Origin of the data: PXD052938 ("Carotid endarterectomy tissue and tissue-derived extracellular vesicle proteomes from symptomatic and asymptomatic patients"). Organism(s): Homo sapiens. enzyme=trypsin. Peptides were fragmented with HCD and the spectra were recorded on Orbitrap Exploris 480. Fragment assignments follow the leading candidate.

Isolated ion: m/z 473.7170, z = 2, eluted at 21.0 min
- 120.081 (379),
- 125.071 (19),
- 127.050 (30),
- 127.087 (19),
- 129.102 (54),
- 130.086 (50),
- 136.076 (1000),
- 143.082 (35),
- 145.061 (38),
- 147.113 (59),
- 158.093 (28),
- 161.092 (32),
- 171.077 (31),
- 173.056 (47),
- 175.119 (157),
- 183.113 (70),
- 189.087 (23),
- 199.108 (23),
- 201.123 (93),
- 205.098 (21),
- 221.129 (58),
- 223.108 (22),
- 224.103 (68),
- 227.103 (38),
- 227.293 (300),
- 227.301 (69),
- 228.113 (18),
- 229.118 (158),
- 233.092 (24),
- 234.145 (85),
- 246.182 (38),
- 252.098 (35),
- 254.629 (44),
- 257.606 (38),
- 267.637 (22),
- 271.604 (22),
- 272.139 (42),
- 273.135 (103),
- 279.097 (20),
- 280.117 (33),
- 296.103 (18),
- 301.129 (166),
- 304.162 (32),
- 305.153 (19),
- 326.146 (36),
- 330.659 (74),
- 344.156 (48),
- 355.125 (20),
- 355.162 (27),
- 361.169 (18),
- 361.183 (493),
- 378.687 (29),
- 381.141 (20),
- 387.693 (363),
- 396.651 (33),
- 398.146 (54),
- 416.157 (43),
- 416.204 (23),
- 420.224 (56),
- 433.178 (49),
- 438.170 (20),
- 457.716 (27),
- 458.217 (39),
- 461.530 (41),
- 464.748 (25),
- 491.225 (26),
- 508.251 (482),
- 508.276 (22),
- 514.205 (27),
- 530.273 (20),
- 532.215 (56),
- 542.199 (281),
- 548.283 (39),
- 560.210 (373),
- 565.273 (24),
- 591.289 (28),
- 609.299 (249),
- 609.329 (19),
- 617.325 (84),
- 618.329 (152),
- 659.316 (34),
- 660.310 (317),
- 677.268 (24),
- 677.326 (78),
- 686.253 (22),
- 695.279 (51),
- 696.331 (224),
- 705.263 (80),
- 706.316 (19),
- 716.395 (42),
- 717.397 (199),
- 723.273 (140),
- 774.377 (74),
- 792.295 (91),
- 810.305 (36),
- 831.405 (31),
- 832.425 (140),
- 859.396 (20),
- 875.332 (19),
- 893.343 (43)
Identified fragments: 175.119 -> y1 +R, 304.162 -> y2 +E, 361.183 -> y3 +G, 508.251 -> y4 +F, 254.629 -> y4++, 609.299 -> y5 +T, 305.153 -> y5++, 696.331 -> y6 +S, 859.396 -> y7 +Y, 158.093 -> y1-NH3, 344.156 -> y3-NH3, 491.225 -> y4-NH3, 591.289 -> y5-H2O, 233.092 -> b2-H2O, 223.108 -> a2, 120.081 -> F immonium, 136.076 -> Y immonium
Best match: SYSTFGER
Confidence in the match: 99%
Modifications: none
Elemental formula: C41H59N11O15
Calculated mass: 945.4192 Da
Intensity explained: 37%
Cleavages seen: 7 of 7
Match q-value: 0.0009
Measured neutral mass: 945.419 Da
Order not shown by the fragments: none